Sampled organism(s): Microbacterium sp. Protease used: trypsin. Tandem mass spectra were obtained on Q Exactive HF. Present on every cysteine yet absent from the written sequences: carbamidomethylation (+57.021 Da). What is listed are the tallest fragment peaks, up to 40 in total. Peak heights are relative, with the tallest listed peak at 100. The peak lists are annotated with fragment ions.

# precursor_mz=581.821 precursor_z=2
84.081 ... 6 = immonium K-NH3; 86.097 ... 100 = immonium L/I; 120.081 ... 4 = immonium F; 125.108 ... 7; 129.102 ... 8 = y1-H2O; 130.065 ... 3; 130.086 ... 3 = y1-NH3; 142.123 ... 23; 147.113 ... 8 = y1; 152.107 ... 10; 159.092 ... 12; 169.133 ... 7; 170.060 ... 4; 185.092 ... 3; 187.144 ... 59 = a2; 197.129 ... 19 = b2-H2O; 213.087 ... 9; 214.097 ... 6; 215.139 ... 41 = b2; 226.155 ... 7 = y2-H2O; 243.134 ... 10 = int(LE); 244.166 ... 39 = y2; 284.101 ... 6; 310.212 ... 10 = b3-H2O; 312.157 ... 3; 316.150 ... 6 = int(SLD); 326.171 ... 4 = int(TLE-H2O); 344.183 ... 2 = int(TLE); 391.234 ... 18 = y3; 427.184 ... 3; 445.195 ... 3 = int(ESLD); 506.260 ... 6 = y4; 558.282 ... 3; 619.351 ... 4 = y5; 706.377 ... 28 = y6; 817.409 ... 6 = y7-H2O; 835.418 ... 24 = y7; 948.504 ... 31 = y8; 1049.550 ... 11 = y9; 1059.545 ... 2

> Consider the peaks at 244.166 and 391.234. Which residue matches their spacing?
The two peaks differ by 147.068; this matches phenylalanine (F), residue mass 147.068.

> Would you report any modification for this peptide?
None.

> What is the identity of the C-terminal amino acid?
Lysine, written K.

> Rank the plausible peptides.
LTLESLDFPK, probability 99%

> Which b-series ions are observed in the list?
b2.

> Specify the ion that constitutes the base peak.
m/z 86.097 is assigned as immonium L/I, that is, the immonium ion of leucine or isoleucine.